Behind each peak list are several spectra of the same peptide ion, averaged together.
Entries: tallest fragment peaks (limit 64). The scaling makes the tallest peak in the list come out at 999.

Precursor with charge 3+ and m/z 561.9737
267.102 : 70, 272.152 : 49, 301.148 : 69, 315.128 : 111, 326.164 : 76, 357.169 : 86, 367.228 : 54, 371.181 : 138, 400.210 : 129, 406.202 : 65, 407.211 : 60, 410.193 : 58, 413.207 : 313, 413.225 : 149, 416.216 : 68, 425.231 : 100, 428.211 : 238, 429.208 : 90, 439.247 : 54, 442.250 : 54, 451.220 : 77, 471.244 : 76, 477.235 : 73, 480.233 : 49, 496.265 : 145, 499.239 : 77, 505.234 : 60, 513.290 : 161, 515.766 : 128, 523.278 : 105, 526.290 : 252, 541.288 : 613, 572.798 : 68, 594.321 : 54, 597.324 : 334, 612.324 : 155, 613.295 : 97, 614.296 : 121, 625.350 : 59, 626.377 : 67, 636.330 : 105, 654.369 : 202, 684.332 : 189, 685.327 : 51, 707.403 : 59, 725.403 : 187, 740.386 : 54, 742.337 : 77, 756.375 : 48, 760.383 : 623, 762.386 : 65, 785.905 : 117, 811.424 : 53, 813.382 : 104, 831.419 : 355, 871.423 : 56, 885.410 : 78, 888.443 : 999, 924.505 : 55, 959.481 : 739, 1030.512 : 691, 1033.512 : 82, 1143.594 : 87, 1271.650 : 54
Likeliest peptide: LGQ[Deamidated]LGAIAAGAYALHEK - confident, 99%
Formula: C76H122N20O23; Monoisotopic mass: 1682.8992 Da; Backbone bonds with an ion: 11 of 16
Matched peaks:
- y(3), 413.207
- y(4), 526.290
- y(5), 597.324
- y(6), 760.383
- y(7), 831.419
- y(7)(2+), 416.216
- y(8), 888.443
- y(9), 959.481
- y(9)(2+), 480.233
- y(10), 1030.512
- y(10)(2+), 515.766
- y(11), 1143.594
- y(13)(2+), 636.330
- y(16)(2+), 785.905
- b(4), 413.225
- b(6), 541.288
- b(7), 654.369
- b(8), 725.403
- b(11), 924.505
- y(7)-H2O(2+), 407.211
- y(8)-NH3, 871.423
- y(9)-H2O(2+), 471.244
- b(6)-H2O, 523.278
- b(8)-H2O, 707.403
- a(3), 272.152
- a(6), 513.290
- a(7), 626.377
- int HE, 267.102
- int GQ[Deamidated]LG, 357.169
- int Q[Deamidated]LGA, 371.181
- int ALHE, 451.220

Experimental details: Sample origin: Zea mays. Fragmentation by CID.